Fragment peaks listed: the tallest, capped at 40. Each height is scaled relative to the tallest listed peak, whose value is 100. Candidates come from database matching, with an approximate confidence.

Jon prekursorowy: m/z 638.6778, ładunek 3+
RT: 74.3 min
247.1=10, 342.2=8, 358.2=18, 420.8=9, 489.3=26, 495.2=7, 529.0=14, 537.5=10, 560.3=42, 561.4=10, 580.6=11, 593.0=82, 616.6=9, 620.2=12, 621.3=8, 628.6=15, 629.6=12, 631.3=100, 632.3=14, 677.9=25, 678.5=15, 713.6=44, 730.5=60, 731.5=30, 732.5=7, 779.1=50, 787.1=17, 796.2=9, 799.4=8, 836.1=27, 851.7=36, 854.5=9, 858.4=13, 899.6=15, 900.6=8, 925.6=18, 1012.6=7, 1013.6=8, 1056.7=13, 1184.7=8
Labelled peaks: 358.2 [y3 +NPK], 489.3 [y4 +M], 560.3 [y5 +A], 631.3 [y6 +A], 858.4 [y8 +QV], 495.2 [y9^2+ +M], 580.6 [y11^2+ +VA], 787.1 [y15^2+], 851.7 [y16^2+ +E], 342.2 [b3 +VLE], 854.5 [b8], 925.6 [b9 +A], 1056.7 [b10 +M], 529.0 [b10^2+], 1184.7 [b11 +Q], 593.0 [b11^2+], 677.9 [b13^2+ +VA], 713.6 [b14^2+ +A], 779.1 [b15^2+ +M], 836.1 [b16^2+ +N], 730.5 [y7 or y14^2+], 561.4 [y5 M+1], 632.3 [y6 M+1]
Peptide candidates:
1) VLELGKDVAMQVAAMNPK 99%
Modifications: none | Calculated monoisotopic mass: 1913.0114 Da | Explained intensity: 77% | Bond coverage: 12 of 17 | Organism: Clostridioides difficile

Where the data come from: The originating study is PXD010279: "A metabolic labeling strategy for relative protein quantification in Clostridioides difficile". Organism of origin: Clostridioides difficile 630. Experimental condition: strain: 630Δerm; material: cells; extract: cytosolic protein fraction; medium: brain heart infusion (BHI) complex medium; time: late exponential phase; internal standard: 15N-labelled cells grown on 15N-CDCM. Digested with trypsin. Fragmentation: CID; instrument: LTQ Orbitrap Velos. MS2 resolution: low (0.5 m/z tolerance).